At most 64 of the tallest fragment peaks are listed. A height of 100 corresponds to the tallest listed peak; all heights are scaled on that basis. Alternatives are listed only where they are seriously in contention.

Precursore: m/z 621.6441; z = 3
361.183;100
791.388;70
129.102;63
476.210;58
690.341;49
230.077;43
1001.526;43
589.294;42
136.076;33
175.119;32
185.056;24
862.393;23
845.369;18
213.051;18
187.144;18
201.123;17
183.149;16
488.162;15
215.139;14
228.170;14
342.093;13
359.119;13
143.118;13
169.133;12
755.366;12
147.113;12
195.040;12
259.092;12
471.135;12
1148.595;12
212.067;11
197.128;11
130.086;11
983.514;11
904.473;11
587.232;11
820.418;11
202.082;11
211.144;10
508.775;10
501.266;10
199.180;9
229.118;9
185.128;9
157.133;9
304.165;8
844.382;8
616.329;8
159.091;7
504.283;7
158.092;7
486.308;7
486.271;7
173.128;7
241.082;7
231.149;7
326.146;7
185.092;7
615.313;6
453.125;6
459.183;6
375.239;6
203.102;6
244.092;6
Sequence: DNEEVKFPLTTLDGER, probability 0.99
Modifications: none
Monoisotopic mass: 1861.9058 Da
Precursor error: +2.5 ppm
Share of listed intensity explained: 73%
Measured neutral mass: 1861.910 Da
Order not shown by the fragments: D1-N2
What each peak is: 175.119 y1+, 304.165 y2+, 361.183 y3+, 476.210 y4+, 589.294 y5+, 690.341 y6+, 791.388 y7+, 904.473 y8+, 1001.526 y9+, 501.266 y9++, 1148.595 y10+, 230.077 b2+, 359.119 b3+, 488.162 b4+, 587.232 b5+, 862.393 b7+, 158.092 y1-NH3+, 459.183 y4-NH3+, 983.514 y9-H2O+, 212.067 b2-H2O+, 213.051 b2-NH3+, 342.093 b3-NH3+, 471.135 b4-NH3+, 844.382 b7-H2O+, 845.369 b7-NH3+, 202.082 a2+, 183.149 int(PL-CO), 185.092 int(TT-H2O), 187.144 int(LT-CO), 197.128 int(LT-H2O), 201.123 int(EV-CO), 203.102 int(TT), 211.144 int(PL), 215.139 int(LT), 228.170 int(VK), 229.118 int(EV), 241.082 int(EE-H2O), 244.092 int(NE), 259.092 int(EE), 375.239 int(VKF), 486.308 int(KFPL), 504.283 int(EVKF)

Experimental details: Digestion enzyme: trypsin. Data were collected with HCD fragmentation on Q Exactive.